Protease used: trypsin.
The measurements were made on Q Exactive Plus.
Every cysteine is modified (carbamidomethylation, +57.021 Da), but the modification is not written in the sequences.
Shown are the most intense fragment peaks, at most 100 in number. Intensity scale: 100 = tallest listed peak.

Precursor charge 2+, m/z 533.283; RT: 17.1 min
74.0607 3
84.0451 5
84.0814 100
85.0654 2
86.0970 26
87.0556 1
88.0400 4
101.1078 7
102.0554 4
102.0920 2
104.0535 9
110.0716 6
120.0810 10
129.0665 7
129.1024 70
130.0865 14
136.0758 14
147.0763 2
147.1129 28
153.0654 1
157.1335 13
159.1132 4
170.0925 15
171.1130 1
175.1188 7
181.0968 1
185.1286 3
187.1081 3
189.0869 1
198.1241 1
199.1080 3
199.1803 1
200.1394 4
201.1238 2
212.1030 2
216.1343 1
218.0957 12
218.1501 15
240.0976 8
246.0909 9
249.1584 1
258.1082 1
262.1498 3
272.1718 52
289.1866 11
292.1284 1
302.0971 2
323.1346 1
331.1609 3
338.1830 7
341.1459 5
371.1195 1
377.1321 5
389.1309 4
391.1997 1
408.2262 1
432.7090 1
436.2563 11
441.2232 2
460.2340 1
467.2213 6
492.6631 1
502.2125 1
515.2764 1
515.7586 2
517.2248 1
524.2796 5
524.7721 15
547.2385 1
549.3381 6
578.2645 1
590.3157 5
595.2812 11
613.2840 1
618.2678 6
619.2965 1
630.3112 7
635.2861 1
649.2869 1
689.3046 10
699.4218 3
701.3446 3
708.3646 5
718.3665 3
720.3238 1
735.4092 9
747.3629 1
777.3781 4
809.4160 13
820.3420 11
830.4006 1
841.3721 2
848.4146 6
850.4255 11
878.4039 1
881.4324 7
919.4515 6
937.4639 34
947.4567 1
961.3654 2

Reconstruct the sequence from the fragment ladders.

A neutral mass of 1064.551 Da follows from the precursor at m/z 533.283 with charge 2+.

Here is the y series, read from the C-terminus and starting from water plus a proton (19.018):
y1 147.1129: +128.0951 = K
y2 218.1501: +71.0372 = A
y3 289.1866: +71.0365 = A
y4 436.2563: +147.0697 = F
y5 549.3381: +113.0818 = L/I
y? 735.4092: +186.0711 = a gap (could be W, or A + D, or E + G, in either order)
y? 850.4255: +115.0163 = D
y? 937.4639: +87.0384 = S
Between the last y ion and the whole peptide (MH+): 128.09 = K

b fragments, read from the N-terminus, starting with one proton (1.007):
b2 216.1343: +215.1270 = a gap (could be K + S, in either order)
b3 331.1609: +115.0266 = D
b? 517.2248: +186.0639 = a gap (could be W, or A + D, or E + G, in either order)
b? 630.3112: +113.0864 = L/I
b? 777.3781: +147.0669 = F
b? 848.4146: +71.0365 = A
b? 919.4515: +71.0369 = A
Step from the last b ion to MH+ less water: 128.10 = K

Together the steps give KSD<gap 186.0639>LFAAK, with each open stretch written as its mass. Each L may be isoleucine.

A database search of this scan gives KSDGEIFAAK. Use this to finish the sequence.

GE accounts for the 186.0639 gap (calc. 186.064).
Whole peptide: calculated 1064.550 Da, measured 1064.551.

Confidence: high
Peaks accounted for: 84.0814 -> K-NH3 immonium, 129.1024 -> y1-H2O, 937.4639 -> y9, 147.1129 -> y1, 86.0970 -> L/I immonium, 218.1501 -> y2, 524.7721 -> precursor-NH3^2+, 130.0865 -> y1-NH3, 289.1866 -> y3, 850.4255 -> y8, 436.2563 -> y4, 120.0810 -> F immonium, 735.4092 -> y7, 101.1078 -> a1, 630.3112 -> b6, 549.3381 -> y5, 919.4515 -> b9, 848.4146 -> b8, 524.2796 -> precursor-H2O^2+, 84.0451 -> E-H2O immonium, 200.1394 -> y2-H2O, 102.0554 -> E immonium, 777.3781 -> b7, 88.0400 -> D immonium, 389.1309 -> internal SDGE, 331.1609 -> b3, 199.1080 -> b2-NH3, 201.1238 -> y2-NH3, 302.0971 -> internal DGE, 613.2840 -> b6-NH3, 198.1241 -> b2-H2O, 216.1343 -> b2, 517.2248 -> b5, 460.2340 -> b9^2+, 830.4006 -> b8-H2O
Likely also present: NMMAACDPR [z=2] - 175.1188 -> y1, 246.0909 -> b2, 272.1718 -> y2, 377.1321 -> b3, 618.2678 -> y5, 689.3046 -> y6, 820.3420 -> y7